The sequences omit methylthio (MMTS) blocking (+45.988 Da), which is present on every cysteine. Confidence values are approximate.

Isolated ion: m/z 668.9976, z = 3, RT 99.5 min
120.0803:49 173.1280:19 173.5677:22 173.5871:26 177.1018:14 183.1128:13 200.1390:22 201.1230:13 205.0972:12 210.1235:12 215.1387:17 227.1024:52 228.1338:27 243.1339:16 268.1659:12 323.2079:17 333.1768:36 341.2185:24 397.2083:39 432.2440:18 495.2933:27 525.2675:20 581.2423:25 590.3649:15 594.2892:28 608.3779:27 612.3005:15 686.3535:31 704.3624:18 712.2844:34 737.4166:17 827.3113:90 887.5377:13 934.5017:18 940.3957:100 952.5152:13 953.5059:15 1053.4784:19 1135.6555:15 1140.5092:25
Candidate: QVIPGLEQSLLDMCVGEK
Est. probability: 0.99
PTMs: only the fixed ones
Error: -1.0 ppm
Matched intensity: 71%
Protein: Peptidyl-prolyl cis-trans isomerase FKBP11 (Fkbp11, Q9D1M7)
Location: 91-108
Measured neutral mass: 2003.971 Da
Peaks accounted for: 940.3957 y_8 | 827.3113 y_7 | 397.2083 int(PGLE) | 333.1768 y_3 | 712.2844 y_6 | 228.1338 b_2 | 495.2933 b_5 | 608.3779 b_6 | 581.2423 y_5 | 1140.5092 y_10 | 341.2185 b_3 | 200.1390 a_2 | 525.2675 int(PGLEQ) | 1053.4784 y_9 | 173.1280 int(SL-CO) | 432.2440 y_4 | 934.5017 b_9-H2O | 323.2079 b_3-H2O | 215.1387 int(LE-CO) | 737.4166 b_7 | 243.1339 int(LE) | 612.3005 int(PGLEQS) | 590.3649 b_6-H2O | 201.1230 int(SL) | 952.5152 b_9 | 183.1128 int(SL-H2O) | 210.1235 b_2-H2O | 268.1659 int(IPG)

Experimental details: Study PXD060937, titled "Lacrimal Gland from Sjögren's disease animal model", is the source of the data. The analysed material came from Mus musculus. Experimental condition: material: lacrimal gland; strain: BALB/c; health: healthy control; time: 38 weeks of age; extract: urea lysate, S-Trap tryptic digest. Protein cleavage by trypsin. MS/MS on Orbitrap Fusion ETD, fragmentation by HCD.